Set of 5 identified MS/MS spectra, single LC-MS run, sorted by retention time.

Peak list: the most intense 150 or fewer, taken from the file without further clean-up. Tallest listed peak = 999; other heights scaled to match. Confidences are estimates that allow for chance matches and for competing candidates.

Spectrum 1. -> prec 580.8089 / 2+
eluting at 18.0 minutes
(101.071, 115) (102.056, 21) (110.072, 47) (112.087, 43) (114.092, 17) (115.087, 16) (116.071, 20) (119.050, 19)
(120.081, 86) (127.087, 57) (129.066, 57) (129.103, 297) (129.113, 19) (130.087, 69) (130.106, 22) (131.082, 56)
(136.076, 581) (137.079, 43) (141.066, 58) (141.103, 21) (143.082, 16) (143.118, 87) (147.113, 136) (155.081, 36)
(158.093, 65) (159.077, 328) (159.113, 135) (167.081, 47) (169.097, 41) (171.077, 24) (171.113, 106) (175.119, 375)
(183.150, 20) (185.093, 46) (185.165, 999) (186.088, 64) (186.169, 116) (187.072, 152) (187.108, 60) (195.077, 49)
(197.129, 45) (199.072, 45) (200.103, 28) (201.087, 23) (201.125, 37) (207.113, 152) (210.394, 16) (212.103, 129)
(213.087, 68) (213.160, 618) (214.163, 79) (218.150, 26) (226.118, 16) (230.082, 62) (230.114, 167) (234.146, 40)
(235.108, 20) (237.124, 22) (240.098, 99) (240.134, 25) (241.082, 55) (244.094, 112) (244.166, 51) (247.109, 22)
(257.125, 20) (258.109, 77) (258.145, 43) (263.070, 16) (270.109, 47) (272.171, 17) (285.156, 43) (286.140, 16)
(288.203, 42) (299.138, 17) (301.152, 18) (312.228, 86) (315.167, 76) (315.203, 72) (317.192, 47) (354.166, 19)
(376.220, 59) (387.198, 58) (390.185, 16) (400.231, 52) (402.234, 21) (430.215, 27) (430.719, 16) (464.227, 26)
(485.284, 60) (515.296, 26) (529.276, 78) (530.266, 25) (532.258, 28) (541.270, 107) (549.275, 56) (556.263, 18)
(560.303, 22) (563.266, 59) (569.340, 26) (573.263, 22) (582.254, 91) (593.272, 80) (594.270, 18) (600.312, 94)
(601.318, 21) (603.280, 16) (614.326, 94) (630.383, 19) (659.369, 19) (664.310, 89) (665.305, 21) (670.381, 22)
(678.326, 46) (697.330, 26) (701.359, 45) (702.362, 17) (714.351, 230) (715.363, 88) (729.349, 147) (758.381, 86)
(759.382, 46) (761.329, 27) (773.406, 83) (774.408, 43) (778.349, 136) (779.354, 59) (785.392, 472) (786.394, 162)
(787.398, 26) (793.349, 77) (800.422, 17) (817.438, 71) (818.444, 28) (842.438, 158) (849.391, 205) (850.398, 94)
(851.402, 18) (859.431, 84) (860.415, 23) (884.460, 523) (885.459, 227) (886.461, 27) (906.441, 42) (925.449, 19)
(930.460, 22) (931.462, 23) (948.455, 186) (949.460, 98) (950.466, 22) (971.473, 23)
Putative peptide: VIVANAEM[Oxidation]AAR, 99%
Formula: C48H85N15O16S; Calculated mass: 1159.6019 Da
Assignments: imm(E) (102.056), imm(R-NH3) (112.087), imm(R) (129.113), y(1)-NH3 (158.093), y(1) (175.119), a(2) (185.165), a(2) isotope (186.169), b(2) (213.160), b(2) isotope (214.163), internal ANA (257.125), internal VAN (285.156), b(3) (312.228), y(3) (317.192), y(4)-CH4SO (400.231), y(4) (464.227), y(5)-CH4SO (529.276), y(5) (593.272), y(5) isotope (594.270), y(6)-CH4SO (600.312), y(6)-CH4SO isotope (601.318), y(6) (664.310), y(7)-CH4SO (714.351), y(7)-NH3 (761.329), y(7) (778.349), y(7) isotope (779.354), y(8)-CH4SO (785.392), y(8)-CH4SO isotope (786.394), y(8)-CH4SO 2nd isotope (787.398), y(8) (849.391), y(8) isotope (850.398), y(8) 2nd isotope (851.402), y(9)-CH4SO (884.460), y(9)-CH4SO isotope (885.459), y(9)-CH4SO 2nd isotope (886.461), y(9) (948.455), y(9) isotope (949.460), y(9) 2nd isotope (950.466)

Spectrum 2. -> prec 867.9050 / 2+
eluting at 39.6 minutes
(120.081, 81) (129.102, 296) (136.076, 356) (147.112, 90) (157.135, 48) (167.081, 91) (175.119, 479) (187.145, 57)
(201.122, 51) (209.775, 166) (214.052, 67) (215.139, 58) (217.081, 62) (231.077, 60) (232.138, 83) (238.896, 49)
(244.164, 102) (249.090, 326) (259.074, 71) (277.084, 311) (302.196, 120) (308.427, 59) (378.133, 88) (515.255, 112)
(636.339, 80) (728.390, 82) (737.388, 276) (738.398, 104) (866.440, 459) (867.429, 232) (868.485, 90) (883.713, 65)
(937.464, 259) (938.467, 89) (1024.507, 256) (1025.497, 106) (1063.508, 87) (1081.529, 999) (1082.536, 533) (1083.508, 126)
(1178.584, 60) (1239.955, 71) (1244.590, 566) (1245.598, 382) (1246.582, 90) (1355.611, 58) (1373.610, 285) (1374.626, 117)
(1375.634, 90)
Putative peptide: LTM[Oxidation]EYGSAETGQYLR, 99%
Formula: C74H115N19O27S; Calculated mass: 1733.7931 Da
Assignments: imm(Y) (136.076), y(1) (175.119), a(2) (187.145), b(2) (215.139), internal TM[Oxidation] (249.090), internal M[Oxidation]E-H2O (259.074), internal M[Oxidation]E (277.084), internal TM[Oxidation]E (378.133), y(5) (636.339), y(6) (737.388), y(6) isotope (738.398), y(8) (937.464), y(8) isotope (938.467), y(9) (1024.507), y(10)-H2O (1063.508), y(10) (1081.529), y(10) isotope (1082.536), y(11) (1244.590), y(11) isotope (1245.598), y(12)-H2O (1355.611)

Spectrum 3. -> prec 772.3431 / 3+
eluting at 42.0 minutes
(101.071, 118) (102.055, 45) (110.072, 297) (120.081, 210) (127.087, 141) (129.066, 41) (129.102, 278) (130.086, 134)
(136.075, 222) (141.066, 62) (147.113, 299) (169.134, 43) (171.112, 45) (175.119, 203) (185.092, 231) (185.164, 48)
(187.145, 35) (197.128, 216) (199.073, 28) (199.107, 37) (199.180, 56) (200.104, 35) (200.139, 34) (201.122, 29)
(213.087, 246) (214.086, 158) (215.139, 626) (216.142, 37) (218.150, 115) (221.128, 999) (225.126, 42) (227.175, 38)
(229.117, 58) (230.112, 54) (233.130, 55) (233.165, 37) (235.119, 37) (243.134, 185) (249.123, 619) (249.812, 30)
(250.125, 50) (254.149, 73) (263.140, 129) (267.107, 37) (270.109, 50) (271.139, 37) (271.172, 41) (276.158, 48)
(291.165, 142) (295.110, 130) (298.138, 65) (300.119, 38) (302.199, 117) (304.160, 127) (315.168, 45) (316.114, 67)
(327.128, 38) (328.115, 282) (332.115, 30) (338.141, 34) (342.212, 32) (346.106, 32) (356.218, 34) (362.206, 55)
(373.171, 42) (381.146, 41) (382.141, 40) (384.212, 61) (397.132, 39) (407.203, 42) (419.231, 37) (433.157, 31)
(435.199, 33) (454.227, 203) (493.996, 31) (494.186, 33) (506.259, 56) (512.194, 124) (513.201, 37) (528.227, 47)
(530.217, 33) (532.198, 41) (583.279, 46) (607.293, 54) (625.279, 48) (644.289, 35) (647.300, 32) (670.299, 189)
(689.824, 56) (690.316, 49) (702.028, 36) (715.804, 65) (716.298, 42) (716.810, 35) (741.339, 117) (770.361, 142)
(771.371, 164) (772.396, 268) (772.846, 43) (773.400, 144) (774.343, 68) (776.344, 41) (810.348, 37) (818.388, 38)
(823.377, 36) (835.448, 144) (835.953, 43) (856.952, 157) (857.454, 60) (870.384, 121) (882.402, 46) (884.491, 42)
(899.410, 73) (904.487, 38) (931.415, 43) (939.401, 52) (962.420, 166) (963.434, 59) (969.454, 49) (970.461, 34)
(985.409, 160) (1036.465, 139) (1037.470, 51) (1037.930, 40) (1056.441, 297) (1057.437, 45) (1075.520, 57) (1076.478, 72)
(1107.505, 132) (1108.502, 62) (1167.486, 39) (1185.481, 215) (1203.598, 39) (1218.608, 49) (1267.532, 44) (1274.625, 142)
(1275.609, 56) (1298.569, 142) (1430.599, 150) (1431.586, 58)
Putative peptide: ELPDDTTIYC[Carbamidomethyl]AHEYTSSNAK, 99%
Formula: C98H147N25O38S; Calculated mass: 2314.0060 Da
Assignments: a(1) (102.055), imm(H) (110.072), y(1)-H2O (129.102), y(1)-NH3 (130.086), imm(Y) (136.075), y(1) (147.113), y(2)-H2O (200.139), y(2)-NH3 (201.122), a(2) (215.139), a(2) isotope (216.142), y(2) (218.150), b(2)-H2O (225.126), b(2) (243.134), y(6)(2+) (304.160), y(3)-NH3 (315.168), internal PDD (328.115), y(4) (419.231), internal DDTT (433.157), y(5) (506.259), internal YC[Carbamidomethyl]AH (532.198), y(6) (607.293), y(12)(2+) (715.804), y(7) (770.361), y(8) (899.410), y(9) (1036.465), y(9) isotope (1037.470), y(10) (1107.505), y(10) isotope (1108.502), y(11) (1267.532), y(12) (1430.599)

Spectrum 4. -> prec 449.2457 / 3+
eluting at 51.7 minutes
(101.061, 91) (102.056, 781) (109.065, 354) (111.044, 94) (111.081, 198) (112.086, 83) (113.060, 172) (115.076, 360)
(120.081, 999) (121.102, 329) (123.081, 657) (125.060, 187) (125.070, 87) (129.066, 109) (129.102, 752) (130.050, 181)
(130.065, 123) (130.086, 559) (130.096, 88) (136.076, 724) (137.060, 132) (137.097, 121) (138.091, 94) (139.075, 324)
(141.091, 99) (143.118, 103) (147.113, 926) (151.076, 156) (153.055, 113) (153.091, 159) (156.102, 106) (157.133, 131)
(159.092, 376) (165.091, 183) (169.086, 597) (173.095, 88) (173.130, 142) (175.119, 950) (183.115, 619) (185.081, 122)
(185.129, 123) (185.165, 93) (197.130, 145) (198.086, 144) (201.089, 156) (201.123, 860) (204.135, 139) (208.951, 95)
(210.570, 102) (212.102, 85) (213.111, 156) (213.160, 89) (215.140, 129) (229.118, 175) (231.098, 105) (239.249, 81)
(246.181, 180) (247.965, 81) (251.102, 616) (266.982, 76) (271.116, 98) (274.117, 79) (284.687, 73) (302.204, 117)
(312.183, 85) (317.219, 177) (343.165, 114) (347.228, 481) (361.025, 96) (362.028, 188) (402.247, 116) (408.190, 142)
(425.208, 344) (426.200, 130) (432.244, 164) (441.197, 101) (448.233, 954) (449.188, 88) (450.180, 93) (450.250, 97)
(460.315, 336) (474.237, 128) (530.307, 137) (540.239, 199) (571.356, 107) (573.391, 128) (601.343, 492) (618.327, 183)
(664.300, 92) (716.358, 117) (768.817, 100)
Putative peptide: EVNTEAELLTVK, 99%
Formula: C58H100N14O22; Calculated mass: 1344.7137 Da
Assignments: a(1) (102.056), y(1)-H2O (129.102), y(1)-NH3 (130.086), y(1) (147.113), a(2) (201.123), b(2) (229.118), y(2) (246.181), b(3) (343.165), y(3) (347.228), b(4)-H2O (426.200), y(4) (460.315), y(5) (573.391)

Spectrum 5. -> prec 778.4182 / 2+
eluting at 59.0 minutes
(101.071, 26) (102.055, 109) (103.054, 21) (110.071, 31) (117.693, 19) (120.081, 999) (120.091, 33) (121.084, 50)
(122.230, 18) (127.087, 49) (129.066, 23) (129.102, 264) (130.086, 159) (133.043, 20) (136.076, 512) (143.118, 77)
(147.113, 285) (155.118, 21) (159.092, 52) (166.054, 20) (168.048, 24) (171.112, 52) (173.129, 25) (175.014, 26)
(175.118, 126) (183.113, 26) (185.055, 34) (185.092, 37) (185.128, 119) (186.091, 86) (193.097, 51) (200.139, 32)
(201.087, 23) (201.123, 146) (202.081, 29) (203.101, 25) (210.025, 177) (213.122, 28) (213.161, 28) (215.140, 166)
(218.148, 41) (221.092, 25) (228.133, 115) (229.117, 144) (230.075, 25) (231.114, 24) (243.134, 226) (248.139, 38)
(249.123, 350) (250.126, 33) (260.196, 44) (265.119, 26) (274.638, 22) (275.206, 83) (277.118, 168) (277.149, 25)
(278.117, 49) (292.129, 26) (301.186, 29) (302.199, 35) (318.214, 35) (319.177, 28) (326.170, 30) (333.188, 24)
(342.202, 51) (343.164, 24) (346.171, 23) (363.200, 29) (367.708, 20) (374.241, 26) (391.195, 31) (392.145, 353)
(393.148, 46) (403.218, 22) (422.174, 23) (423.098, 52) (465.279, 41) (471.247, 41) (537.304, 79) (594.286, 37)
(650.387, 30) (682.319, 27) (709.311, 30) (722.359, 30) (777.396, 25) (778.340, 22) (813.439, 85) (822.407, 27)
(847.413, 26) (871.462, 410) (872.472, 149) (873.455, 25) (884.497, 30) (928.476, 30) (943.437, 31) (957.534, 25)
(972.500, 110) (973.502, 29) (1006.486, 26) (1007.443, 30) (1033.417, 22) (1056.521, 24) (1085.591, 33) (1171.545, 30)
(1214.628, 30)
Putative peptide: LEVELTPQGTIAER, 90%
Formula: C67H114N18O24; Calculated mass: 1554.8253 Da
Assignments: imm(Q) (101.071), imm(E) (102.055), y(1) (175.118), a(2) (215.140), b(2) (243.134), b(3) (342.202), b(4) (471.247), y(8) (871.462), y(8) isotope (872.472), y(9) (972.500), y(9) isotope (973.502), y(10) (1085.591), y(11) (1214.628)
Looks chimeric with: VAGYVDQLDNFDAK (2+, m/z 777.87): y(1) (147.113), b(2) (171.112), y(2) (218.148), b(3) (228.133), b(4) (391.195), y(5) (594.286), y(6) (709.311)

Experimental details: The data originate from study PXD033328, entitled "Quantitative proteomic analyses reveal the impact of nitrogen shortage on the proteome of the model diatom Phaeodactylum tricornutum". Sample source (organism): Phaeodactylum tricornutum. Conditions of this sample: strain: Pt1 CCMP2561; material: cells; time: 7 days. The digest was prepared with trypsin. Mass spectrometer: Q Exactive HF. Fragmentation method: HCD.